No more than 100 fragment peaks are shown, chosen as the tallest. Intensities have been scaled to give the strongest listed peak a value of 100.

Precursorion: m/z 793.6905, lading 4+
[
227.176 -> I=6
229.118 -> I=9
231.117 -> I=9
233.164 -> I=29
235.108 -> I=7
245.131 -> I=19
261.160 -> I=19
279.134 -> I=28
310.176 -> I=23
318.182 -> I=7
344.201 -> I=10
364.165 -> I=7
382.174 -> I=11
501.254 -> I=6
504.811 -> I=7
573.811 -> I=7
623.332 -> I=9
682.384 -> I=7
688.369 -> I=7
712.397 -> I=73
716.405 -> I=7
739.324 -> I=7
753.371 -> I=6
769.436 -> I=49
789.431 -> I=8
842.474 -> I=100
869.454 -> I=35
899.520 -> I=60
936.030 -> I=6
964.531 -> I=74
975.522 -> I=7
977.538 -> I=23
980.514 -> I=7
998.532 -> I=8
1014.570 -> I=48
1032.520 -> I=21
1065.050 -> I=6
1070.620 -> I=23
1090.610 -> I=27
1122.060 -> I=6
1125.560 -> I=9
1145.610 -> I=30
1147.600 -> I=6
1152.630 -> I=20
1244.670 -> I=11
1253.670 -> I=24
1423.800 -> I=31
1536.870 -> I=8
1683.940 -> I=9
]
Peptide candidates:
1. FSFFLQVYLVMLFLGLYINFRHLYK (99%)
Modified residues: none
Formula: C161H231N33O32S
Theoretical neutral mass: 3170.7184 Da
Error: +4.6 ppm
Explained intensity: 66%
Protein: Very-long-chain (3R)-3-hydroxyacyl-CoA dehydratase 3 (Hacd3, Q8K2C9)
Location: 324-348
Species: Mus musculus
Observed mass: 3170.733 Da
Matched peaks: 231.117: internal VM, 233.164: internal FL-28, 235.108: b2, 245.131: internal ML, 261.160: internal FL, 310.176: y2, 318.182: internal FLG, 344.201: internal LVM, 364.165: b3-18, 382.174: b3, 712.397: y11^2, 753.371: b6-17, 789.431: prec-17^4, 842.474: y13^2, 869.454: b7, 964.531: y15^2, 977.538: y7, 1032.520: b8, 1070.620: y17^2, 1090.610: y8, 1145.610: b9, 1244.670: b10, 1253.670: y9, 1423.800: y11, 1536.870: y12, 1683.940: y13

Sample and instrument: The sample was prepared from Mus musculus. The proteins had been digested by trypsin. Mass spectrometer used: Q Exactive.